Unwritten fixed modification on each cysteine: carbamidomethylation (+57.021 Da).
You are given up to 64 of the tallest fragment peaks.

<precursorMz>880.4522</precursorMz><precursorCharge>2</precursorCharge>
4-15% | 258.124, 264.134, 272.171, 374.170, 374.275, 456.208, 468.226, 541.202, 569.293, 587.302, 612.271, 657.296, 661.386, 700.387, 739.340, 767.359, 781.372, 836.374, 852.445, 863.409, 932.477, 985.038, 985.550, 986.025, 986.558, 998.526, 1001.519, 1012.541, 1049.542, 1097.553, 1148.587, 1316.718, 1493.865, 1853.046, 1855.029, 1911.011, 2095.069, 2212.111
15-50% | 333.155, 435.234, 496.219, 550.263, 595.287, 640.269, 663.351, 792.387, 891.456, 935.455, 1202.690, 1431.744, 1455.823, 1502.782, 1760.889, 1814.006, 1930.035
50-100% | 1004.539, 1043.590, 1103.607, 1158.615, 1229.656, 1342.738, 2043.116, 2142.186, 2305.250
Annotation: y2 = 272.17; y3 = 435.23; y4 = 550.26; y5 = 663.35; y6 = 792.39; y7 = 891.46; y8 = 1004.54; y9 = 1103.61; y11 = 1316.72; y12 = 1431.74; y13 = 1502.78; b2 = 258.12; b6 = 657.30; b10 = 1097.55; b5-NH3 = 541.20; b6-NH3 = 640.27; b7-NH3 = 739.34
Peptide: WAADNVVLVELDYPR (secure)
Mods: none; Chemical formula: C81H122N20O24; Theoretical neutral mass: 1758.8941 Da; Precursor mass error: -2.4 ppm; Matched intensity: 28%; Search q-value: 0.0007; Observed mass: 1758.890 Da; Residues whose order the peaks leave open: W1-A2, N5-V6, P14-R15

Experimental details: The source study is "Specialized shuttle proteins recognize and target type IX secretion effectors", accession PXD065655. Sample origin: Flavobacterium johnsoniae. The study asks which PorP/SprF-like shuttle proteins recognize Type B C-terminal domains (CTDs) of type IX secretion substrates in Flavobacterium johnsoniae. Strains producing sfGFP fused to various CTDs, or periplasmic sfGFP as a control, were cross-linked and anti-GFP pull-downs were analysed by label-free quantitative proteomics, with three biological replicates each injected three times. Conditions of this sample: strain: CJ1827 (streptomycin-resistant derivative of ATCC 17061); material: cell lysate; medium: Casitone Yeast Extract (CYE); extract: anti-GFP co-immunoprecipitation after DSSO cross-linking. The digesting enzyme was trypsin. The mass spectrometer used for acquisition was Q Exactive Plus. The peak lists were processed by MaxQuant, which moves fragments of known charge to their 1+ m/z.